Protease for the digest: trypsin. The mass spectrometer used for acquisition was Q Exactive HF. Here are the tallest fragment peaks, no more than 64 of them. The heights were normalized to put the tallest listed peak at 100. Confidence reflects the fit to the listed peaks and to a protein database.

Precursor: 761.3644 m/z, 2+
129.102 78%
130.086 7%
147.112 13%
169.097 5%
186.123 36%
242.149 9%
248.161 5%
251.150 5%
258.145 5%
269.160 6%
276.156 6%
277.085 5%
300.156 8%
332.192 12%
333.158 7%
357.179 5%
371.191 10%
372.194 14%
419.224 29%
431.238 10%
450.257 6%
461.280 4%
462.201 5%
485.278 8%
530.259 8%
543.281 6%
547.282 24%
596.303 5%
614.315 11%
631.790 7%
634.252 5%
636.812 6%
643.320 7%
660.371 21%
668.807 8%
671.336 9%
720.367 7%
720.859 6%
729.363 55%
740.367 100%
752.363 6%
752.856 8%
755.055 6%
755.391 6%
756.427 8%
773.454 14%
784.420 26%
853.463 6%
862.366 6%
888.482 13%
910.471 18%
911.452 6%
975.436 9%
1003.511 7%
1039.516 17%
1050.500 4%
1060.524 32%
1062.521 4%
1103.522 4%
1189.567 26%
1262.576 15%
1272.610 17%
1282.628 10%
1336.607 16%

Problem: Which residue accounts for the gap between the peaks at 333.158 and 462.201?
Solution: The distance between the peaks is 129.043, which fits the residue mass of glutamate (E), 129.043.

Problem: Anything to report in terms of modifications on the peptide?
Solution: Modified: yes (oxidation on M3).

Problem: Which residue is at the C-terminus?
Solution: Lysine, written K.

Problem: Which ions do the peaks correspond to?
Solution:
ion	m/z
y1-H2O	129.102
y1-NH3	130.086
y1	147.112
b2-NH3	169.097
b2	186.123
y2-NH3	258.145
b3-CH4SO	269.160
y3	332.192
b3	333.158
y4	419.224
b4	462.201
y5-NH3	530.259
y5	547.282
b6	634.252
y6	660.371
y12++	668.807
precursor-CH4SO++	729.363
precursor-H2O++	752.363
precursor-NH3++	752.856
y7-NH3	756.427
y7	773.454
b8	862.366
y8	888.482
b9-CH4SO	911.452
b9	975.436
y9	1003.511
y10	1060.524
b10	1103.522
y11	1189.567
y12-CH4SO	1272.610
y12	1336.607

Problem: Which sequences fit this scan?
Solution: GKM(+15.99)EGDDIIQSGQK
Est. probability: 0.99

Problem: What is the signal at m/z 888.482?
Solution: The ion y8 accounts for m/z 888.482: the last 8 residues (DIIQSGQK), charge 1+.